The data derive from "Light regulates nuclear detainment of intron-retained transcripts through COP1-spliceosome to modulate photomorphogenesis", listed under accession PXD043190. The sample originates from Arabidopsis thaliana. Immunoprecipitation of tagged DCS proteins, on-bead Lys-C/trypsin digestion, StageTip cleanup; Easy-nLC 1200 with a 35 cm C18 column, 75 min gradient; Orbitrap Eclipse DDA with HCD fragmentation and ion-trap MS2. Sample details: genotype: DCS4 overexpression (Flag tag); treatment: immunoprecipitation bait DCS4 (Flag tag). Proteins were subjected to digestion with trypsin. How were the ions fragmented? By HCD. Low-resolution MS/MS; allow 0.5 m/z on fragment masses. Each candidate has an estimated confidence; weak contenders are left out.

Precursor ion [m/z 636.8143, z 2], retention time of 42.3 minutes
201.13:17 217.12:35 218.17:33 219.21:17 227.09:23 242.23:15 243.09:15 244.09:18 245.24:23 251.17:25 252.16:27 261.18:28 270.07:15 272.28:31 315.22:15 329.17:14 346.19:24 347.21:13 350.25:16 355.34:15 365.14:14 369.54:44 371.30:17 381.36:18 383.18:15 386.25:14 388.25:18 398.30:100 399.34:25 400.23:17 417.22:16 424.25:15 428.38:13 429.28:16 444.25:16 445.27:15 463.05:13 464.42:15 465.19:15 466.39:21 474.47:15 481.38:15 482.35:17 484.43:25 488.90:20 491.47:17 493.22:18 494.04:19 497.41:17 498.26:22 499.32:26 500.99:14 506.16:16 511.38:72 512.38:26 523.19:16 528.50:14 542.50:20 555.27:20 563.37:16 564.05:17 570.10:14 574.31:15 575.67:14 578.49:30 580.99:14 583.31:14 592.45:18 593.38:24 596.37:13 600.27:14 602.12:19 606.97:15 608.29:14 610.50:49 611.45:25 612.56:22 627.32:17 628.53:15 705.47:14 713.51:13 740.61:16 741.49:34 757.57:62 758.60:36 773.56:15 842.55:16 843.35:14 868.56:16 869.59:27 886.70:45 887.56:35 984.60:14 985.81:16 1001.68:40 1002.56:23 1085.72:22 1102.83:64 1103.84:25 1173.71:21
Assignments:
y2 +NQ: 261.18
y3 +H: 398.30
y4 +L: 511.38
y5 +V: 610.50
y6 +F: 757.57
y7 +E: 886.70
y8 +D: 1001.68
y9 +T: 1102.83
y10 +A: 1173.71
b3 +VAT: 272.28
y7-H2O: 868.56
y7-NH3: 869.59
y3 13C: 399.34
y4 13C: 512.38
y5 13C: 611.45
y6 13C: 758.60
y8 13C: 1002.56
y9 13C: 1103.84
Shortlist:
1. VATDEFVLHNQ - 99%
Intensity explained: 32%
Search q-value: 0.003
Neutral mass: 1271.614 Da
Stretches of unproven order: N10-Q11